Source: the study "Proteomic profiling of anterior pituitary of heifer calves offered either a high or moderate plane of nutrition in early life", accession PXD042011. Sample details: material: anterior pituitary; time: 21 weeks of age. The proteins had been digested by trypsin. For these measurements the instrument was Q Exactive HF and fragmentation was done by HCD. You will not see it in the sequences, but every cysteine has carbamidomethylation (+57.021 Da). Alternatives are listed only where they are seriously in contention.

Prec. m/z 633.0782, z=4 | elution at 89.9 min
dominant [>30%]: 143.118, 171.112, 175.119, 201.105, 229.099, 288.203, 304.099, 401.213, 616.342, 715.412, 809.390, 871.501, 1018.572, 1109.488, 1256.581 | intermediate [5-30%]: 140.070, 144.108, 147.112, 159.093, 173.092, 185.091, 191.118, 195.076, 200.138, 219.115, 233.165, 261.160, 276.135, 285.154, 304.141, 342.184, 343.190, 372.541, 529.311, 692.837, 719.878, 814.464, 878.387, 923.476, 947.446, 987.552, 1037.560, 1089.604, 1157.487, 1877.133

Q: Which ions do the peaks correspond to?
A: 143.118 = a2, 171.112 = b2, 175.119 = y1, 191.118 = internal AF-CO, 219.115 = internal AF, 233.165 = internal FL-CO, 261.160 = internal FL, 276.135 = internal AFG, 285.154 = b3, 401.213 = y3, 529.311 = y4, 616.342 = y5, 715.412 = y6, 814.464 = y7, 871.501 = y8, 1018.572 = y9, 1089.604 = y10, 1109.488 = b10, 1256.581 = b11

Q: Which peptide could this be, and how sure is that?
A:
* VANILHDDCAFLAAFGVVSKPER (99%)

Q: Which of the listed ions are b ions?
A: b2, b3, b10 and b11.

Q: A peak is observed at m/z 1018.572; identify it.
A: Peak m/z 1018.572 -> y9: the last 9 residues (FGVVSKPER), charge 1+.

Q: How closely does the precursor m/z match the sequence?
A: -0.3 ppm, based on a calculated m/z of 633.0784.

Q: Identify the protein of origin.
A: Endoplasmic reticulum resident protein 44 (ERP44, Q3T0L2), residues 181 to 203.